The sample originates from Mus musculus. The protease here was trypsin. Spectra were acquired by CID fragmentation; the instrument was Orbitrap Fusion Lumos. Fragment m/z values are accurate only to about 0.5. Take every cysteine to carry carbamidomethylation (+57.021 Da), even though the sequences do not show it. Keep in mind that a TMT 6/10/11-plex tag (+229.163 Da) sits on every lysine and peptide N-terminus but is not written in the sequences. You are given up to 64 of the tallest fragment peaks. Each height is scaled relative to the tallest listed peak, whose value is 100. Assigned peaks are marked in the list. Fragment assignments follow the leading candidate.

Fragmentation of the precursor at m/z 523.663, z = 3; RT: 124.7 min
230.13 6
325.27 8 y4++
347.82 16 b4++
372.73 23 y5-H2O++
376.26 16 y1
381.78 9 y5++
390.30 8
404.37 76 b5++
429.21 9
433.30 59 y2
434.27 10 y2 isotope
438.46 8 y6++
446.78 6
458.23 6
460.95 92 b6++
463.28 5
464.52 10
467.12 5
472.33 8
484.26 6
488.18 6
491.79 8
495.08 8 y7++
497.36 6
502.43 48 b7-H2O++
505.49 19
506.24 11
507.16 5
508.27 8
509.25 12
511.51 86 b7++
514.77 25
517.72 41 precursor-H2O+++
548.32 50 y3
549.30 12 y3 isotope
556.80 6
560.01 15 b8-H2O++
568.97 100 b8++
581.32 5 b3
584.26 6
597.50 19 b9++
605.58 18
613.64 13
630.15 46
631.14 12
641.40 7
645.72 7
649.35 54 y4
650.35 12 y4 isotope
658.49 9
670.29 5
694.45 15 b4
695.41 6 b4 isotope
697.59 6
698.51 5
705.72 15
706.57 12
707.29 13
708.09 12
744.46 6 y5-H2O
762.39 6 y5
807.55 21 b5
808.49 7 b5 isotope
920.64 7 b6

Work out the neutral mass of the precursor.
1567.967 Da. Working: subtract the proton mass 1.00728 from the m/z, then multiply by 3.

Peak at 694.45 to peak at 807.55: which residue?
Here the gap is 113.10, a match for leucine or isoleucine (L/I) with its residue mass of 113.08.

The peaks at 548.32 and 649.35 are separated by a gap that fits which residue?
Between the peaks lies a gap of 101.03, matching threonine (T), for which the residue mass is 101.05.

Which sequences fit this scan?
HTIILLTDGK
Confidence: near certain, 99%

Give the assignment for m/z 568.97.
The identity of the m/z 568.97 peak is b8++: the first 8 residues (HTIILLTD), charge 2+.

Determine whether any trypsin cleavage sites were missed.
None were missed.

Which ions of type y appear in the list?
y1, y2, y3, y4, y5, y6 and y7.

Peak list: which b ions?
b3, b4, b5, b6, b7, b8 and b9.